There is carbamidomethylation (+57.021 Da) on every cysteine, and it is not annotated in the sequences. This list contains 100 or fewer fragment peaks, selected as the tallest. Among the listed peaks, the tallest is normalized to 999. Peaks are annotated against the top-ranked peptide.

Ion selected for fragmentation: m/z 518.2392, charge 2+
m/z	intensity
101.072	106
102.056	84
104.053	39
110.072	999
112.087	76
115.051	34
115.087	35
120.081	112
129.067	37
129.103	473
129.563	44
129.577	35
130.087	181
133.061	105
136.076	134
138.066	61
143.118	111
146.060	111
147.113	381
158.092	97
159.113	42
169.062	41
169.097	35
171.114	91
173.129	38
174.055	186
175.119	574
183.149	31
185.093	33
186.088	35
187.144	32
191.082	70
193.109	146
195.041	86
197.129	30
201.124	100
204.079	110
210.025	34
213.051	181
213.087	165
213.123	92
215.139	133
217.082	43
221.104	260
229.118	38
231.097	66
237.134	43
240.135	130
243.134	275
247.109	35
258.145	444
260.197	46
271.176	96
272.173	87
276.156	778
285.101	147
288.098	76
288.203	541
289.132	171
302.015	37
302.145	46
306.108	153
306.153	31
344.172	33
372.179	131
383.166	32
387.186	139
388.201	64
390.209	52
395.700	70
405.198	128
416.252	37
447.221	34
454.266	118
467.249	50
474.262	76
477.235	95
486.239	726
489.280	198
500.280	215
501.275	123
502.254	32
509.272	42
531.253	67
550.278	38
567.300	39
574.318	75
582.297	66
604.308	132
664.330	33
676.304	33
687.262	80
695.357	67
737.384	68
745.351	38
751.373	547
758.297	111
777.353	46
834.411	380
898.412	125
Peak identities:
175.12 → y1 +R
390.21 → y4 +ASG
489.28 → y5 +V
604.31 → y6 +D
751.37 → y7 +F
898.41 → y8 +M(+15.99)
285.10 → b2 +HM(+15.99)
158.09 → y1-NH3
302.15 → y3-NH3
834.41 → y8-CH4SO
221.10 → b2-CH4SO
486.24 → precursor-CH4SO^2
240.14 → int(VAS-H2O)
258.15 → int(VAS)
104.05 → imm. M
110.07 → imm. H
112.09 → imm. R-NH3
120.08 → imm. F
Matches:
  HM(+15.99)FDVASGR 99%
PTMs: oxidation on M2; Calculated monoisotopic mass: 1034.4604 Da; Matched intensity: 38%; Protein: Spermatogenesis-associated protein 20 (SPATA20, Q8TB22); Position in protein: 542-550; Observed mass: 1034.464 Da; Stretches of unproven order: A6-G8

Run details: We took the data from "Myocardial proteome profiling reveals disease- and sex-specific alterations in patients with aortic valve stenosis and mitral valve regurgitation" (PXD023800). Taxonomy: Homo sapiens. Conditions of this sample: run type: pooled QC; method: Q Exactive HF-X, label-free data-dependent acquisition, unfractionated. Proteins were subjected to digestion with trypsin. The spectra were recorded with HCD fragmentation.